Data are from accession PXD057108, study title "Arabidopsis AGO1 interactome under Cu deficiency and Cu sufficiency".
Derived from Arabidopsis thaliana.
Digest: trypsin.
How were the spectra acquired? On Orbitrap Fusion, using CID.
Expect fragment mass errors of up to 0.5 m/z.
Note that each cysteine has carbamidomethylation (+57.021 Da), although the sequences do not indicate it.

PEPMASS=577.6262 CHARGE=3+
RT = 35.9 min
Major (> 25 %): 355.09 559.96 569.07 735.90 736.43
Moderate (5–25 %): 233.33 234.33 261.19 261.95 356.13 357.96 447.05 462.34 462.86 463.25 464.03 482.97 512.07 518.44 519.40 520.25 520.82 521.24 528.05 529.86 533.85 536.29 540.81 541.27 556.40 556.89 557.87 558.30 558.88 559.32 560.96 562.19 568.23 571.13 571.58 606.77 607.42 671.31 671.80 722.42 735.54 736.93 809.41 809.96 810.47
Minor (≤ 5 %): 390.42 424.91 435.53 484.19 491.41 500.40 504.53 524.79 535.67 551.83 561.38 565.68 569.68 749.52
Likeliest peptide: IFEETGSASTYKEIR [99%]
Modified residues: none
Elemental formula: C76H119N19O27
Intensity explained: 24%
Bond coverage: 5 of 14
Identified fragments: 556.40 -> y10++, 606.77 -> y11++, 671.31 -> y12++, 735.90 -> y13++, 261.19 -> b2, 722.42 -> b13++, 233.33 -> a2, 809.41 -> y6 or y14++